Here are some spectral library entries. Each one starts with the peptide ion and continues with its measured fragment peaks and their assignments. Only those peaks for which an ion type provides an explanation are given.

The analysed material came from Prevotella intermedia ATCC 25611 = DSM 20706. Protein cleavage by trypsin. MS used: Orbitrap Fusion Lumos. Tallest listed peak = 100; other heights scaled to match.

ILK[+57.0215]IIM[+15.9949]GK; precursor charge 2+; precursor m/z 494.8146
84.08 : 21 Imm-K-NH3 | 86.10 : 100 Imm-L/I | 101.11 : 3 Imm-K | 129.10 : 45 y1-H2O | 130.09 : 11 y1-NH3 | 147.11 : 21 y1 | 186.12 : 55 y2-H2O | 199.18 : 67 a2 |
204.13 : 20 y2 | 227.18 : 20 b2 | 254.19 : 7 b4-H2O++ | 261.13 : 3 int(IM[+15.9949]) | 287.17 : 9 y3-CH4SO | 299.21 : 6 int(LK[+57.0215]) | 349.73 : 11 y6-CH4SO++ | 351.17 : 28 y3 |
374.21 : 4 int(IIM[+15.9949]) | 381.73 : 46 y6++ | 395.27 : 6 b3-NH3 | 400.26 : 9 y4-CH4SO | 406.28 : 11 y7-CH4SO++ | 412.29 : 12 b3 | 438.27 : 50 y7++ | 446.24 : 3 y4-H2O |
462.82 : 38 prec-CH4SO++ | 464.26 : 28 y4 | 497.38 : 3 a4 | 513.34 : 22 y5-CH4SO | 525.38 : 10 b4 | 559.33 : 5 int(K[+57.0215]IIM[+15.9949]) | 577.34 : 38 y5 | 638.46 : 6 b5 |
698.46 : 44 y6-CH4SO | 762.46 : 55 y6 | 811.54 : 14 y7-CH4SO | 875.54 : 16 y7
Reliability: fairly confident, 90%

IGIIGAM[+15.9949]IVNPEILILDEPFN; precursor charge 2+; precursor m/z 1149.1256
120.08 : 11 Imm-F | 133.06 : 5 y1 | 217.13 : 56 int(PF-CO) | 227.10 : 6 int(PE) | 227.18 : 6 int(II) | 245.08 : 6 int(DE) | 245.13 : 56 int(PF) | 263.10 : 7 y2-NH3 |
280.13 : 23 y2 | 340.19 : 13 int(PEI) | 360.15 : 10 y3-NH3 | 377.18 : 100 y3 | 389.19 : 14 int(IGAM[+15.9949]) | 453.27 : 10 int(PEIL) | 474.24 : 7 int(M[+15.9949]IVN) | 566.35 : 8 int(PEILI) |
672.38 : 19 b7 | 757.46 : 10 a8 | 785.46 : 13 b8 | 884.53 : 17 b9 | 998.57 : 35 b10 | 1224.67 : 19 b12 | 1337.75 : 12 b13 | 1450.84 : 10 b14
Reliability: confident, 98%

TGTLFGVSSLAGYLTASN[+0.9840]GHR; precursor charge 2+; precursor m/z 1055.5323
120.08 : 4 Imm-F | 159.08 : 4 b2 | 175.12 : 14 y1 | 205.10 : 3 int(FG) | 215.14 : 4 int(TL) | 232.13 : 2 a3 | 242.11 : 19 b3-H2O | 254.15 : 5 int(GTL-H2O) |
260.12 : 25 b3 | 261.16 : 5 int(LF) | 272.16 : 2 int(GTL) | 304.16 : 2 int(FGV) | 312.18 : 4 y2 | 318.18 : 5 int(LFG) | 345.21 : 6 a4 | 355.20 : 18 b4-H2O |
369.20 : 100 y3 | 373.21 : 7 b4 | 466.22 : 7 y4-H2O | 484.23 : 18 y4 | 492.28 : 5 a5 | 502.27 : 8 b5-H2O | 520.28 : 4 b5 | 549.30 : 3 a6 |
559.29 : 16 b6-H2O | 571.26 : 12 y5 | 577.30 : 4 b6 | 642.30 : 16 y6 | 648.37 : 3 a7 | 658.36 : 12 b7-H2O | 676.37 : 7 b7 | 743.34 : 21 y7 |
745.39 : 3 b8-H2O | 795.90 : 2 y16++ | 832.42 : 2 b9-H2O | 856.43 : 23 y8 | 945.50 : 3 b10-H2O | 1019.49 : 12 y9 | 1047.03 : 2 prec-NH3++ | 1058.51 : 3 y10-H2O |
1059.49 : 5 y10-NH3 | 1076.51 : 57 y10 | 1129.54 : 4 y11-H2O | 1147.55 : 57 y11 | 1242.62 : 3 y12-H2O | 1260.63 : 23 y12 | 1329.66 : 3 y13-H2O | 1330.63 : 3 y13-NH3 |
1347.67 : 26 y13 | 1416.69 : 9 y14-H2O | 1417.69 : 10 y14-H2O isotope | 1434.70 : 80 y14 | 1533.77 : 14 y15 | 1572.78 : 5 y16-H2O | 1573.78 : 6 y16-H2O isotope | 1590.79 : 46 y16 |
1719.85 : 3 y17-H2O | 1720.83 : 2 y17-NH3 | 1737.86 : 18 y17
Reliability: confident, 99%